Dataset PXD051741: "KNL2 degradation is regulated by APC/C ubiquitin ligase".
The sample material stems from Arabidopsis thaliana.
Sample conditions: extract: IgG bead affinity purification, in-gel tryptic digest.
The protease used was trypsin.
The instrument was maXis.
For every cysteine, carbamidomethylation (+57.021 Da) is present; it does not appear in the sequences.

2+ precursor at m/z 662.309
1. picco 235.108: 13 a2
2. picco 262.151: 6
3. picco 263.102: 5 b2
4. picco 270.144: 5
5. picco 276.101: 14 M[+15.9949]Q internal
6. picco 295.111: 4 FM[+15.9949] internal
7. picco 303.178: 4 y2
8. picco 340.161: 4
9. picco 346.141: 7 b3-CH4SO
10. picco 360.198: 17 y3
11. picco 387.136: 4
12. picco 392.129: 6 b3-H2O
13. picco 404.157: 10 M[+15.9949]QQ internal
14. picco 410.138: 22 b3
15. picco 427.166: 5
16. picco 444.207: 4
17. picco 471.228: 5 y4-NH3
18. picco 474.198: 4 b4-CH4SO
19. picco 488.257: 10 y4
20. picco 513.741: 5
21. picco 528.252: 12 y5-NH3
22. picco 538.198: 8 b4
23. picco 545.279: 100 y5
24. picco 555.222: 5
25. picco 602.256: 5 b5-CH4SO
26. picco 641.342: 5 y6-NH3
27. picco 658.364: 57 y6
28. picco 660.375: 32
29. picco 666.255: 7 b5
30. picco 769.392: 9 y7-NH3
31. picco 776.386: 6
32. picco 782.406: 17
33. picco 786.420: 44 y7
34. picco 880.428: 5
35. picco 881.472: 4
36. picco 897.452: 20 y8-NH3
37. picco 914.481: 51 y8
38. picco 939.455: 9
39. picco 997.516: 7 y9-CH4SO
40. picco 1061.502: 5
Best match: DFM[+15.9949]QQIGQGQR, confident, 99%
Theoretical neutral mass: 1322.6037 Da | Bonds covered: 8 of 10 | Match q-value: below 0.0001 | Precursor neutral mass: 1322.603 Da